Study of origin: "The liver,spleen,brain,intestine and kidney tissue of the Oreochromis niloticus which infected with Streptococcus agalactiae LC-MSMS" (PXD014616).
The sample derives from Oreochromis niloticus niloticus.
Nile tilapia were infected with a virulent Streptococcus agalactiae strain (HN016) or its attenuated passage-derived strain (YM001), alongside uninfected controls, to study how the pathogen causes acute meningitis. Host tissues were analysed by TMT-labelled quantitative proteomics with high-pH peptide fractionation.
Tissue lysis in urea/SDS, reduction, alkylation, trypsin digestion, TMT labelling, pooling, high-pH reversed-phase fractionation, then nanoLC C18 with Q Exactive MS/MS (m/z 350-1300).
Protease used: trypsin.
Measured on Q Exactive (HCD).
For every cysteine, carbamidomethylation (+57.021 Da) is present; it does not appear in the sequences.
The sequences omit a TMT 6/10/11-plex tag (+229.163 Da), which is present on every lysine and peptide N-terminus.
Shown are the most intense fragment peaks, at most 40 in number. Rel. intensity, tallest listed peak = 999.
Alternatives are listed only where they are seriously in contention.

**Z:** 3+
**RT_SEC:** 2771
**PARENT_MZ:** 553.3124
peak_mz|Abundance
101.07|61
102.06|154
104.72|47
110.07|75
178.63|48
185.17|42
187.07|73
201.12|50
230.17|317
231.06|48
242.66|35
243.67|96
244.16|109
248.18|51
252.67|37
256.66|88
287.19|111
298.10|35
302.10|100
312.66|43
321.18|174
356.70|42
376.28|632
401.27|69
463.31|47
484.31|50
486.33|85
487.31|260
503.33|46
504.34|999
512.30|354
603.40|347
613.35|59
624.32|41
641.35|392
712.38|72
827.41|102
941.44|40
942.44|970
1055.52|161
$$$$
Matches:
1. GPQEADDLVQK - 0.99
Modifications: only the fixed ones | Formula: C66[13C]8H122N16[15N]2O24 | Calculated mass: 1656.9088 Da | Backbone bonds with an ion: 9 of 10 | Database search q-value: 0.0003 | Protein: Glucose-6-phosphate 1-dehydrogenase (G6PD, A0A669CCU8) | Species: Oreochromis niloticus
Peak assignments:
- immonium Q, 101.07
- immonium E, 102.06
- int(AD), 187.07
- tag ion, 230.17
- int(DD), 231.06
- y2-NH3++, 244.16
- y2++, 252.67
- b1+, 287.19
- int(ADD), 302.10
- y1+, 376.28
- a3+, 484.31
- y2-H2O+, 486.33
- y2-NH3+, 487.31
- y2+, 504.34
- b3+, 512.30
- y3+, 603.40
- a4+, 613.35
- b4-NH3+, 624.32
- b4+, 641.35
- b5+, 712.38
- b6+, 827.41
- b7+, 942.44
- b8+, 1055.52